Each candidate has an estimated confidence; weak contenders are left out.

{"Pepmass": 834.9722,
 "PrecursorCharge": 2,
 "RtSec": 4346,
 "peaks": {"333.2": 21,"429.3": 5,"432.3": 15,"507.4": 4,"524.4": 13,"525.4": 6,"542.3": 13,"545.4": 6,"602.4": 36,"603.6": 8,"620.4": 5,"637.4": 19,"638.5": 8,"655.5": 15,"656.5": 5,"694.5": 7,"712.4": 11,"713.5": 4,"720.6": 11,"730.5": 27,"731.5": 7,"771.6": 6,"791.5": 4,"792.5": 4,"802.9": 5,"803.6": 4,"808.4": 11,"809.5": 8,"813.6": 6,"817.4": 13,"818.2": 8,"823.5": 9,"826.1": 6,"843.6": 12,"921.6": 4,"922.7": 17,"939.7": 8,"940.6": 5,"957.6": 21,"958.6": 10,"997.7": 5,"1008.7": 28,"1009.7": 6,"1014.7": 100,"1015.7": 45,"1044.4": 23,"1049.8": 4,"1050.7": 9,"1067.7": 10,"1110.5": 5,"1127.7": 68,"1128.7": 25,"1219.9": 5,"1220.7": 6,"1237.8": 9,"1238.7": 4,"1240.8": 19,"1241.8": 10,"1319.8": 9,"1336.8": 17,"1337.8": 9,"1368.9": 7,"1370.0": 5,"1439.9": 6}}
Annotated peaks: 333.2 -> y3, 429.3 -> b5, 432.3 -> y4, 524.4 -> b6-18, 542.3 -> b6, 545.4 -> y5, 602.4 -> y6, 603.6 -> y6 M+1, 637.4 -> b7-18, 655.5 -> b7, 694.5 -> b8-18, 720.6 -> y15^2+, 730.5 -> y7, 731.5 -> y7 M+1, 808.4 -> b9-18, 826.1 -> precursor-18^2+, 843.6 -> y8, 921.6 -> b10-18, 939.7 -> b10, 957.6 -> y9, 958.6 -> y9 M+1, 997.7 -> y10-17, 1014.7 -> y10, 1015.7 -> y10 M+1, 1050.7 -> b11-17, 1067.7 -> b11, 1127.7 -> y11, 1128.7 -> y11 M+1, 1219.9 -> b13-18, 1220.7 -> b13-17, 1237.8 -> b13, 1238.7 -> b13 M+1, 1240.8 -> y12, 1241.8 -> y12 M+1, 1319.8 -> b14-17, 1336.8 -> b14, 1337.8 -> b14 M+1, 1368.9 -> y14, 1370.0 -> y14 M+1, 1439.9 -> y15
Peptide: TQAGAILGNLQGLVSAR - almost certain, 99%
Modified residues: none
Chemical formula: C71H125N23O23
Calculated monoisotopic mass: 1667.9319 Da
Intensity explained: 76%
Bonds covered: 12 of 16
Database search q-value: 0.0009
Precursor neutral mass: 1667.930 Da
Order taken from the database: T1-Q2, G4-A5, S15-R17

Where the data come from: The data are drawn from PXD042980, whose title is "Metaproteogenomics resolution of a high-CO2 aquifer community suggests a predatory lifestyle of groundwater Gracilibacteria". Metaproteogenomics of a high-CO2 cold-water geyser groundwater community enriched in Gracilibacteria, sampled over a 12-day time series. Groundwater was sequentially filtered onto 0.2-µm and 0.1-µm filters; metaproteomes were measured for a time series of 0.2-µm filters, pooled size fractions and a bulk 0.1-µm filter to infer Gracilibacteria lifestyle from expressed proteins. Recorded for this sample: organism: groundwater microbial community; material: filtered groundwater biomass; setting: high-CO2 cold-water geyser groundwater; extract: SDS protein extract, in-gel tryptic digest. Protein digestion was performed with trypsin. Note that the data were acquired on LTQ Orbitrap Elite with CID fragmentation. MS2 resolution: low (0.5 m/z tolerance).